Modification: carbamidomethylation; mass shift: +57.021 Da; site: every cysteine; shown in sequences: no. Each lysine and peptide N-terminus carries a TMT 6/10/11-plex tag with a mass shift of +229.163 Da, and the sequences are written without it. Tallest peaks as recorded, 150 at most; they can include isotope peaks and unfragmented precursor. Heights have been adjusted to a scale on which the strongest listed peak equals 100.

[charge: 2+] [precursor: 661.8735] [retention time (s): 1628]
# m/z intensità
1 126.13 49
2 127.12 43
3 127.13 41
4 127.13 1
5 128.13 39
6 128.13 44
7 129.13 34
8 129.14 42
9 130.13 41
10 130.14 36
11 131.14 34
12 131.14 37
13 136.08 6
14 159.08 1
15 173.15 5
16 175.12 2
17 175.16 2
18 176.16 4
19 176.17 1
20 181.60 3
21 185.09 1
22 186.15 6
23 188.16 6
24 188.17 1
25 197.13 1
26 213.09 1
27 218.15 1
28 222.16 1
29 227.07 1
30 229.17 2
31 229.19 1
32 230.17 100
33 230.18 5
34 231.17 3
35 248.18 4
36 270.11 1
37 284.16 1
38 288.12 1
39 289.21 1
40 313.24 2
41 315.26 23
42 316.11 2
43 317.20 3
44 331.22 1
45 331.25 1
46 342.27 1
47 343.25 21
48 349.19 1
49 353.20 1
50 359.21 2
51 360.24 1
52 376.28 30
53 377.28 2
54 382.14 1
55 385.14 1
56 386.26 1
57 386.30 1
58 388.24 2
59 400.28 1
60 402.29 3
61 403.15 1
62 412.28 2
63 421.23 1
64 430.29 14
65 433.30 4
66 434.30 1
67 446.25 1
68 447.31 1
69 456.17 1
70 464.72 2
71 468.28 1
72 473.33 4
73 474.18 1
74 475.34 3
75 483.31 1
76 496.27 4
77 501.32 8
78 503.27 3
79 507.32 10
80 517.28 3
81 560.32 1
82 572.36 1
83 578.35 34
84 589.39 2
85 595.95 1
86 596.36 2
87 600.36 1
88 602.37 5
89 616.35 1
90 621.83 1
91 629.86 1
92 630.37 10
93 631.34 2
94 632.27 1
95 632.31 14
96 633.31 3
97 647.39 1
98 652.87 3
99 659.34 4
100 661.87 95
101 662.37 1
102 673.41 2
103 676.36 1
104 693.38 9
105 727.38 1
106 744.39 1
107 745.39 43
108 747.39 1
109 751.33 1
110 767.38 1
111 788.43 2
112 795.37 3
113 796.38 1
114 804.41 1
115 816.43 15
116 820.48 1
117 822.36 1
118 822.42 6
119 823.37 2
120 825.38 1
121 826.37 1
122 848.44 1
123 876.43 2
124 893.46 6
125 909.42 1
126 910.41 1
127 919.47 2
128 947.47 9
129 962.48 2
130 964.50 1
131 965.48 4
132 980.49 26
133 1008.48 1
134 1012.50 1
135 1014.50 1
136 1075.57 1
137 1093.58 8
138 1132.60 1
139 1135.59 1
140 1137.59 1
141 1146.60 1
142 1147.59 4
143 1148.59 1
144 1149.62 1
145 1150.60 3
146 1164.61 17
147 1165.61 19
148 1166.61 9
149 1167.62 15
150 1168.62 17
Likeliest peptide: ISAEDAMK (near certain, 99%)
PTMs: only the fixed ones | Elemental formula: C51[13C]8H101N11[15N]2O18S | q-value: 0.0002
Ion assignments:
m/z 126.13: tag reporter
m/z 127.12: tag reporter
m/z 127.13: tag reporter
m/z 127.13: tag reporter
m/z 128.13: tag reporter
m/z 128.13: tag reporter
m/z 129.13: tag reporter
m/z 129.14: tag reporter
m/z 130.13: tag reporter
m/z 130.14: tag reporter
m/z 131.14: tag reporter
m/z 131.14: tag reporter
m/z 159.08: internal-SA
m/z 230.17: whole tag
m/z 231.17: whole tag 13C
m/z 270.11: internal-SAE-H2O
m/z 288.12: internal-SAE
m/z 315.26: a1
m/z 316.11: internal-AED
m/z 343.25: b1
m/z 376.28: y1
m/z 377.28: y1 13C
m/z 402.29: a2
m/z 403.15: internal-SAED
m/z 412.28: b2-H2O
m/z 430.29: b2
m/z 473.33: a3
m/z 483.31: b3-H2O
m/z 501.32: b3
m/z 507.32: y2
m/z 578.35: y3
m/z 602.37: a4
m/z 630.37: b4
m/z 652.87: precursor-H2O++
m/z 661.87: precursor++
m/z 662.37: precursor++ 13C
m/z 676.36: y4-NH3
m/z 693.38: y4
m/z 727.38: b5-H2O
m/z 745.39: b5
m/z 788.43: a6
m/z 804.41: y5-H2O
m/z 816.43: b6
m/z 822.42: y5
m/z 876.43: y6-NH3
m/z 893.46: y6
m/z 919.47: a7
m/z 947.47: b7
m/z 962.48: y7-H2O
m/z 980.49: y7

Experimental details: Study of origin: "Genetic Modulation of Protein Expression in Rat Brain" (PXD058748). In terms of species, the sample is from Rattus norvegicus. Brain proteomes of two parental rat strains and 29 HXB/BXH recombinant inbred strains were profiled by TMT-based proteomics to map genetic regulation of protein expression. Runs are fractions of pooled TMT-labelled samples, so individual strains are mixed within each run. Sample conditions: material: whole brain. enzyme=trypsin. Precursors were fragmented using HCD; instrument: Orbitrap Fusion.